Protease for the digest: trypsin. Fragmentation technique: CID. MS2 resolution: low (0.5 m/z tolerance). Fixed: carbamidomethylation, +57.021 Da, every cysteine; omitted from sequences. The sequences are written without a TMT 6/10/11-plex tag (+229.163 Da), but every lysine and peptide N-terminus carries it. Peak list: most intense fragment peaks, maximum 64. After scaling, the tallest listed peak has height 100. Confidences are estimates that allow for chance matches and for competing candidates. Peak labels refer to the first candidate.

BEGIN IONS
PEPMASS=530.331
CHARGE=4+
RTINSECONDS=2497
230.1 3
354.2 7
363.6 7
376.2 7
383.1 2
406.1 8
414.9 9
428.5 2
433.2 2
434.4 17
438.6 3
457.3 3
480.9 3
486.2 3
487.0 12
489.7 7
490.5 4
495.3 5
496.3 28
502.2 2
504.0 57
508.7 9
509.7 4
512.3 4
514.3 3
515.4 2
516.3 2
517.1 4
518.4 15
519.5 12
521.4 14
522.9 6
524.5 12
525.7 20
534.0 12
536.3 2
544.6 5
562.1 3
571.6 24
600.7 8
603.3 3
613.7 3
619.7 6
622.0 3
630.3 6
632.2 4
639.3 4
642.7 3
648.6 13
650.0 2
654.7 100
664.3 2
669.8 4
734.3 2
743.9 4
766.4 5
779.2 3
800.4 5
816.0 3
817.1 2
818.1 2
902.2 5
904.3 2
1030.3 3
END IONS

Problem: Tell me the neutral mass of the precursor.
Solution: The calculation (m/z − 1.00728) × 4 returns 2117.295 Da.

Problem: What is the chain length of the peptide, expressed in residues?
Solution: 14 residues.

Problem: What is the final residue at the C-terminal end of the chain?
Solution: Arginine, written R.

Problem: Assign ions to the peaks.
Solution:
406.1	y4
496.3	b8+++
600.7	b11+++ +LLS

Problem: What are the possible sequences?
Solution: KSGKPGPFLLSGSR, probability 99%

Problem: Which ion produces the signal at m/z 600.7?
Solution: That's b11+++ at m/z 600.7, in other words the first 11 residues (KSGKPGPFLLS), charge 3+.

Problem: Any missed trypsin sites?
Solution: After K1; 1 in total.